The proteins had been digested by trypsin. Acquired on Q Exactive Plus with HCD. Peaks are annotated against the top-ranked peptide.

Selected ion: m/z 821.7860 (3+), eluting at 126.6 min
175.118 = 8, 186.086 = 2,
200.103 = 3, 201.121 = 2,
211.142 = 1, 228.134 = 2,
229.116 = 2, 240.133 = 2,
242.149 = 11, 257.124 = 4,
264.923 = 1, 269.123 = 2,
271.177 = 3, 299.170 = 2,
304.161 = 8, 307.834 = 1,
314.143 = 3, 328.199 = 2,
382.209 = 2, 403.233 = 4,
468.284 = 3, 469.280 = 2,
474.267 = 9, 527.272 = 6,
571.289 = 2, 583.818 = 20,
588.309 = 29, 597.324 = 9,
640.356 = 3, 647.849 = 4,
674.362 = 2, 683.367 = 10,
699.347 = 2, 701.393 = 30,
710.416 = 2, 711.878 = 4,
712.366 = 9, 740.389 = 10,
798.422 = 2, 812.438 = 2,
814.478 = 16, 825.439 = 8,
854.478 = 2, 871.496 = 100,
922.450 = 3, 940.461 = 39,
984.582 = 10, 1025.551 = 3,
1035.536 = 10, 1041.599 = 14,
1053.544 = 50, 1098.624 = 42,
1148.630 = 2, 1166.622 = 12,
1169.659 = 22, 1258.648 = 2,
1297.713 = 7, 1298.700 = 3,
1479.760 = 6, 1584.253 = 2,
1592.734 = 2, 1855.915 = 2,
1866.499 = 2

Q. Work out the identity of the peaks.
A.
175.118	y1 +R
304.161	y2 +E
403.233	y3 +V
474.267	y4 +A
588.309	y5 +N
701.393	y6 +L
814.478	y7 +L
871.496	y8 +G
984.582	y9 +I
1041.599	y10 +G
1098.624	y11 +G
1169.659	y12 +A
1297.713	y13 +Q
211.142	b2 +LP
468.284	b5 +ASV
597.324	b6 +E
710.416	b7 +L
825.439	b8 +D
940.461	b9 +D
1053.544	b10 +L
1166.622	b11 +L
1479.760	b15
571.289	y5-NH3
854.478	y8-NH3
640.356	y13-H2O++
922.450	b9-H2O
1035.536	b10-H2O
1148.630	b11-H2O
1025.551	a10
186.086	int NA
200.103	int QA
201.121	int VE-CO
228.134	int LN
229.116	int VE
242.149	int LQ
257.124	int QAG
299.170	int LNA
314.143	int QAGG

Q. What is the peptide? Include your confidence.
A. LPASVELDDLLQAGGIGLLNAVER
Est. probability: 95%